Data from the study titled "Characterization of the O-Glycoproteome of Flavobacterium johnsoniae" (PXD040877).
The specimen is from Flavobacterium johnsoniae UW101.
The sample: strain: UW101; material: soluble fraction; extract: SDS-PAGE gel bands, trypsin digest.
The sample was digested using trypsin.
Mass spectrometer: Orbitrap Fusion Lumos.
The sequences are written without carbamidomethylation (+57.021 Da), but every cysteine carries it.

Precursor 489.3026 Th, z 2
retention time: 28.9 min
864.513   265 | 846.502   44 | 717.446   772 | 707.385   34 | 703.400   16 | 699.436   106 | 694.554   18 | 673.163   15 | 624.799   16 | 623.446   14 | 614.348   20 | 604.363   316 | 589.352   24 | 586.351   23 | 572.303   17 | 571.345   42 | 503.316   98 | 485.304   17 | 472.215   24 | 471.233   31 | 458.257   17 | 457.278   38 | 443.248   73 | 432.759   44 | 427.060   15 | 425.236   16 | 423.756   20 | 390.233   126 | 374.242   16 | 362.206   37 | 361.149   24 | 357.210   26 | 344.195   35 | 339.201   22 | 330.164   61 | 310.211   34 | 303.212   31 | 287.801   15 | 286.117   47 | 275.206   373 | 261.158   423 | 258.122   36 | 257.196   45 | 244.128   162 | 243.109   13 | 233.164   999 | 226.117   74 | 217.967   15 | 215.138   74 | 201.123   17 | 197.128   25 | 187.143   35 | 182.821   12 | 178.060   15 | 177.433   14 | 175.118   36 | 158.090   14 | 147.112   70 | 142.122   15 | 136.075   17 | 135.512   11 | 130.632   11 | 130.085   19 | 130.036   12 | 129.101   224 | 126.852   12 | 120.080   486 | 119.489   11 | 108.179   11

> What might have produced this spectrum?
LFLTLDKK (firm)

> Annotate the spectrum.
{"120.08": "immonium F", "129.10": "y1-H2O", "130.09": "y1-NH3", "147.11": "y1", "187.14": "int(LT-CO)", "197.13": "int(LT-H2O)", "215.14": "int(LT)", "233.16": "a2", "244.13": "int(DK)", "257.20": "y2-H2O", "261.16": "b2", "275.21": "y2", "330.16": "int(TLD)", "344.20": "int(FLT-H2O)", "357.21": "int(LDK)", "362.21": "int(FLT)", "374.24": "b3", "390.23": "y3", "423.76": "y7-H2O++", "432.76": "y7++", "443.25": "int(LTLD)", "457.28": "b4-H2O", "458.26": "int(TLDK)", "485.30": "y4-H2O", "503.32": "y4", "586.35": "y5-H2O", "604.36": "y5", "699.44": "y6-H2O", "703.40": "b6", "717.45": "y6", "846.50": "y7-H2O", "864.51": "y7"}

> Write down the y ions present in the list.
y1, y2, y3, y4, y5, y6 and y7.

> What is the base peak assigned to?
The annotation at m/z 233.164 is a2, which stands for the first 2 residues (LF), charge 1+, minus CO.